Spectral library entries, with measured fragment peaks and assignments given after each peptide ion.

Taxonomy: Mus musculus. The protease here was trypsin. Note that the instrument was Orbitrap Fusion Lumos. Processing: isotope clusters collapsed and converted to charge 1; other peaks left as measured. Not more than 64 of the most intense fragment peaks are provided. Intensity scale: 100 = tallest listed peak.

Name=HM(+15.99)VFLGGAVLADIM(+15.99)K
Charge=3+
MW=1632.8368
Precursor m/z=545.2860
116.980; 2
120.081; 3 immonium F
125.631; 2
125.915; 1
132.506; 2
139.643; 1
141.103; 2
142.578; 1
143.283; 2
143.495; 2
168.165; 2
185.165; 4 internal VL-CO
199.286; 2
201.123; 2
213.111; 2
213.160; 4 internal VL
228.676; 2
235.524; 2
259.357; 3
294.148; 5 y2
342.412; 2
353.693; 4 y6²⁺
379.686; 8 b7²⁺
403.227; 3 y7²⁺
498.566; 2
515.545; 2
522.259; 16 y4
529.301; 4 y5-CH4SO
593.296; 47 y5
639.308; 6
642.381; 10 y6-CH4SO
644.328; 4 b5
701.348; 2 b6
706.379; 80 y6
725.341; 3
758.363; 29 b7
804.861; 3
805.446; 9 y7
829.401; 100 b8
872.474; 3
880.398; 3
913.402; 3
928.470; 43 b9
1154.139; 2
Probability correct: 99%